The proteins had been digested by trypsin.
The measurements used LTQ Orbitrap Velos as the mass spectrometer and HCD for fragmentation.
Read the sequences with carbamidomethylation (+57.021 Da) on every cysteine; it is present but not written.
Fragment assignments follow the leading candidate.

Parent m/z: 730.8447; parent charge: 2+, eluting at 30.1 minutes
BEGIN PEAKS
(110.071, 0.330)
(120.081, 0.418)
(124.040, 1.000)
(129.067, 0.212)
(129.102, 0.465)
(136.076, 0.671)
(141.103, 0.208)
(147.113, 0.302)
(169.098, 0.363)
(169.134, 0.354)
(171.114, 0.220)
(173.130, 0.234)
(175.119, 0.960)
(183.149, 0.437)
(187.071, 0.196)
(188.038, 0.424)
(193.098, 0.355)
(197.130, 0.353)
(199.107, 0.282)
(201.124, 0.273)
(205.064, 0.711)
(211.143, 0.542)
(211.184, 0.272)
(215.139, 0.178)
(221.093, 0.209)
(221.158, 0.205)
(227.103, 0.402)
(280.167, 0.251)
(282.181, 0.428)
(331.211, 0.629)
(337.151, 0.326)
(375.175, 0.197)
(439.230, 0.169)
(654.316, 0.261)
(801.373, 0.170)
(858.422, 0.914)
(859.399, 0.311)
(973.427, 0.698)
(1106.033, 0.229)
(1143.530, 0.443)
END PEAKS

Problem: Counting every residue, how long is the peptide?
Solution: Its length is 13 residues.

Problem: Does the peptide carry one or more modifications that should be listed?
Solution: Yes, as follows: oxidation on M2.

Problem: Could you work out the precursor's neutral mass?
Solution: Result 1459.675 Da; calc: (m/z − 1.00728) × 2.

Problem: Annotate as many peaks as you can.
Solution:
| m/z | ion |
|---|---|
| 175.119 | y1 |
| 439.230 | y3 |
| 654.316 | y5 |
| 858.422 | y7 |
| 973.427 | y8 |
| 1143.530 | y10 |
| 205.064 | b2 |
| 375.175 | b4 |
| 120.081 | imm F |
| 136.076 | imm Y |

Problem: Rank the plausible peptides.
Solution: GM(ox)LGIDGFTNYTR
Assignment confidence: 99%
Lower-ranked matches: nothing close